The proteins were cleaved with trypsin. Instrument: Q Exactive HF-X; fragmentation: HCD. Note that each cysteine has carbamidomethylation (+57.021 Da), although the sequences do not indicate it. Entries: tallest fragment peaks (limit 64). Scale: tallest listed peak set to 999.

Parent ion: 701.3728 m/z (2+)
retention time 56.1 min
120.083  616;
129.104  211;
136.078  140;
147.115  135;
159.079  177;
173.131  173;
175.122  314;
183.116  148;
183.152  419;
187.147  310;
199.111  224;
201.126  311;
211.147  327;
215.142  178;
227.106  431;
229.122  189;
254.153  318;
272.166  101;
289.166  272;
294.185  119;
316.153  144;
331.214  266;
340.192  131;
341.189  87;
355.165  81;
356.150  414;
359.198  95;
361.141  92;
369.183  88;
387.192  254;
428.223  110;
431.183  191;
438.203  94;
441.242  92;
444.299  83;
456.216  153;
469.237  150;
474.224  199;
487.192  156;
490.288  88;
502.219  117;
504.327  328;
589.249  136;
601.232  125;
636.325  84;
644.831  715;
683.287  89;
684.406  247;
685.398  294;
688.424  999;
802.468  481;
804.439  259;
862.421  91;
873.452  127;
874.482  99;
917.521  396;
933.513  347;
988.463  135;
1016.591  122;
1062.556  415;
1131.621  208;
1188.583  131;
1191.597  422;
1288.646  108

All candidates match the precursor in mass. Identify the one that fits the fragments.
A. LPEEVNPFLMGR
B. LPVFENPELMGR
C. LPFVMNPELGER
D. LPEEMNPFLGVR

Choose D, LPEEMNPFLGVR. Matched b and y ions by option: 9 for A, 5 for B, 5 for C and 13 for D.

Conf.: 99%
Peak annotations: immonium F (120.083) | y1 (175.122) | a2 (183.152) | b2 (211.147) | y3 (331.214) | b3 (340.192) | PEE internal (356.150) | a4 (441.242) | y4 (444.299) | b4 (469.237) | PEEM internal (487.192) | y11^2+ (644.831) | y6 (688.424) | y7 (802.468) | y8 (933.513) | y9 (1062.556) | y10 (1191.597) | y11 (1288.646)